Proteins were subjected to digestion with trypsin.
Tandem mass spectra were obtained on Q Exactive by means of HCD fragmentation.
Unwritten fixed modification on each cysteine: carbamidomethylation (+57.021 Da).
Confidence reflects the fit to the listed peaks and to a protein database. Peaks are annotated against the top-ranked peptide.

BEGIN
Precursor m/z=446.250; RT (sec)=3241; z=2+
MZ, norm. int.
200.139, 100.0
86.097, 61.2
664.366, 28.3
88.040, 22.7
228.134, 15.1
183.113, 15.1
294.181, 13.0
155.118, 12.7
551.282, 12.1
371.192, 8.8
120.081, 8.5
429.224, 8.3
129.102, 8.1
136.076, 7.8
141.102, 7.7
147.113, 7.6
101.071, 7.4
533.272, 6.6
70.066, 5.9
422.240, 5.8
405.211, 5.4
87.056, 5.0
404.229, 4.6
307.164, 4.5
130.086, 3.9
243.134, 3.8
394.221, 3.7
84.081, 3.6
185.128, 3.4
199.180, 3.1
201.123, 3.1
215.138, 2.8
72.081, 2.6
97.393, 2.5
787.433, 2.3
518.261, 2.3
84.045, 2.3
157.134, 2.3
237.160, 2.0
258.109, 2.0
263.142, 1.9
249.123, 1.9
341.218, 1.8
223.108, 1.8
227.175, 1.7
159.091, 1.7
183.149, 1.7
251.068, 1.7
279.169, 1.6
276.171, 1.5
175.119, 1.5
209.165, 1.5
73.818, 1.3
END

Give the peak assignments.
y1+ +K (147.11), y2+ +F (294.18), y3+ +Q (422.24), y4+ +E (551.28), y5+ +L (664.37), b2+ +NI (228.13), b3+ +L (341.22), y1-H2O+ (129.10), y1-NH3+ (130.09), y2-H2O+ (276.17), y3-H2O+ (404.23), y3-NH3+ (405.21), y4-H2O+ (533.27), a1+ (87.06), a2+ (200.14), internal IL-CO (199.18), internal LE-CO (215.14), internal IL (227.18), internal LE (243.13), internal EQ (258.11), internal LEQ (371.19), internal LEQF (518.26), immonium E-H2O (84.05), immonium K-NH3 (84.08), immonium L/I (86.10), immonium Q (101.07), immonium F (120.08)

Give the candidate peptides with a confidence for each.
NILEQFK (confidence 0.99)

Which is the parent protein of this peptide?
protein disulfide-isomerase (PLOB_00040313, A0ABN8PCJ7), residues 347 to 353.

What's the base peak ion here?
The identity of the m/z 200.139 peak is a2+: the first 2 residues (NI), charge 1+, minus CO.

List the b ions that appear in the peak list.
b2 and b3.